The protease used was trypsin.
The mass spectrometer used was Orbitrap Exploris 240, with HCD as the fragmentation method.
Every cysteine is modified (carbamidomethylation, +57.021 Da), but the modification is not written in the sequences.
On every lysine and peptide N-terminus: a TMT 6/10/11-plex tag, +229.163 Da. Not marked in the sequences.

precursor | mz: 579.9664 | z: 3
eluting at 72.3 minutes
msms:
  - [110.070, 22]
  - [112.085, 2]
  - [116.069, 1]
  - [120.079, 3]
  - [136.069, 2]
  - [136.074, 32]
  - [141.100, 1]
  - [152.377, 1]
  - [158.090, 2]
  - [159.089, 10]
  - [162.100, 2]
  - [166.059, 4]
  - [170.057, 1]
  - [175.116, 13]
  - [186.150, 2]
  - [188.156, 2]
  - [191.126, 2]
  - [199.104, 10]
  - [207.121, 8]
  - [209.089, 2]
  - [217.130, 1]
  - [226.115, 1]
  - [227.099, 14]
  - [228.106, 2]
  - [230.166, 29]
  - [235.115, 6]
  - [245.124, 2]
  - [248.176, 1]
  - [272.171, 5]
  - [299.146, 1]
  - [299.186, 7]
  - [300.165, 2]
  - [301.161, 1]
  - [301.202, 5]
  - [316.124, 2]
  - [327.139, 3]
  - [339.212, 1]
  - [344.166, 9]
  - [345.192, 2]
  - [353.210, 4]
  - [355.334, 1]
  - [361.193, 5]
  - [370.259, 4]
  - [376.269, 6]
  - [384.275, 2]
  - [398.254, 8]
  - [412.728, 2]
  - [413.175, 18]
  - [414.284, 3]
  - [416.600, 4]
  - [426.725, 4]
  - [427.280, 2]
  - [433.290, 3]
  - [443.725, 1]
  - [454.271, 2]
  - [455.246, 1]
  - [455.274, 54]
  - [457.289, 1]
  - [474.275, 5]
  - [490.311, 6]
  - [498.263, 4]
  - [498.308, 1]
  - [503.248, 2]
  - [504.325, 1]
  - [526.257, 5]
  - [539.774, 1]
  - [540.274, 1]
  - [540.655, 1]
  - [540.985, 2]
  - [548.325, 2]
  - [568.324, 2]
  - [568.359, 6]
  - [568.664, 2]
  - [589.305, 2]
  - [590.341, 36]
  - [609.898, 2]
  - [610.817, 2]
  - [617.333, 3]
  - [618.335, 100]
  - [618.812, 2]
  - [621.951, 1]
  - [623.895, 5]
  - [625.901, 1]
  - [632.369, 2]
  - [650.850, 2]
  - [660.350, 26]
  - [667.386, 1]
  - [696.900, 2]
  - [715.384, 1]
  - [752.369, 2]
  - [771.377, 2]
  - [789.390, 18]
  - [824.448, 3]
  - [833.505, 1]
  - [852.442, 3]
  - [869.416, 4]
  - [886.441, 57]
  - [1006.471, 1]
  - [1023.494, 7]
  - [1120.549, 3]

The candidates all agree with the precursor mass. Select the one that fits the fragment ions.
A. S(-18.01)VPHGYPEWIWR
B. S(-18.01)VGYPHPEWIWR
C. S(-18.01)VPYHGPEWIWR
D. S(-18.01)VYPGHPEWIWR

B

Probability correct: 90%
What each peak is: imm H (110.070), imm R-NH3 (112.085), imm Y (136.074), y1-NH3 (158.090), imm W (159.089), y1 (175.116), int PE-CO (199.104), int PH-CO (207.121), int PE-H2O (209.089), int PE (227.099), intact tag (230.166), int PH (235.115), int WI-CO (272.171), b1 (299.186), int WI (300.165), int EW (316.124), y2-NH3 (344.166), y2 (361.193), a2 (370.259), b2 (398.254), int PEW (413.175), b6 2+ (426.725), a3 (427.280), y6 2+ (443.725), b3 (455.274), y3 (474.275), y7-H2O 2+ (503.248), int PEWI (526.257), b8 2+ (539.774), b8 2+ 13C (540.274), a4 (590.341), b4 (618.335), y4 (660.350), b5 (715.384), y5-H2O (771.377), y5 (789.390), a6 (824.448), b6 (852.442), y6-NH3 (869.416), y6 (886.441), y7-NH3 (1006.471), y7 (1023.494), y8 (1120.549)